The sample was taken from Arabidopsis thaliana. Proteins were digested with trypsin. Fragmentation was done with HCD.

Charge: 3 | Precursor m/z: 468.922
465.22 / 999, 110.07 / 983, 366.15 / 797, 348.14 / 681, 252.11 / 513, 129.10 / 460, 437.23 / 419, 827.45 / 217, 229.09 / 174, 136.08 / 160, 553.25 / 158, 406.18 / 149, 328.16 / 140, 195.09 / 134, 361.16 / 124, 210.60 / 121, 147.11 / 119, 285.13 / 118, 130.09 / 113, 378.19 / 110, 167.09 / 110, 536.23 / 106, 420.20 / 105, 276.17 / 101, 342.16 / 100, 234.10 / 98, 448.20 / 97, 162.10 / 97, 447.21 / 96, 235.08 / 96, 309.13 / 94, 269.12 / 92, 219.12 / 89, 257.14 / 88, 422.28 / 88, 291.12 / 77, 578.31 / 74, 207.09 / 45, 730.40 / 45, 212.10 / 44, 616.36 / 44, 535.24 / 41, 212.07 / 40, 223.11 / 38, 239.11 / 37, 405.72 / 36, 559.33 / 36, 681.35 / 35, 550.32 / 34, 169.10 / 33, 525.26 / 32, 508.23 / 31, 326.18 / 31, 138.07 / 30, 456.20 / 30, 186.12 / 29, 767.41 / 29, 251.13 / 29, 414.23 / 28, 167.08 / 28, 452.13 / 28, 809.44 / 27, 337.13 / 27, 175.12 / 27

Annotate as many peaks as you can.
465.22: b4; 110.07: imm(H); 366.15: b3; 348.14: b3-18; 252.11: b2; 129.10: y1-18; 437.23: a4; 827.45: y7; 229.09: int NN; 553.25: int PNGHF; 328.16: int NNV; 195.09: int GH; 147.11: y1; 285.13: int HF; 130.09: y1-17; 167.09: int GH-28; 276.17: int FK; 342.16: int GHF; 234.10: b2-18; 448.20: b4-17; 447.21: b4-18; 235.08: b2-17; 309.13: int NGH; 269.12: int PNG; 257.14: int HF-28; 422.28: y3; 578.31: b5; 730.40: y6; 212.10: int PN; 616.36: y5; 405.72: y7-17^2+; 559.33: y4; 681.35: int PNGHFK; 456.20: int NGHF; 414.23: y7^2+

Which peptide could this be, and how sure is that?
* HNNVIPNGHFKK [almost certain]

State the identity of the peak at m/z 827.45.
The signal at m/z 827.45 is annotated y7: the last 7 residues (PNGHFKK), charge 1+.

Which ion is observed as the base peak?
The signal at m/z 465.22 corresponds to b4, namely the first 4 residues (HNNV), charge 1+.

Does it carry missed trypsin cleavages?
The count is 1, after K11.

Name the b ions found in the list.
b2, b3, b4 and b5.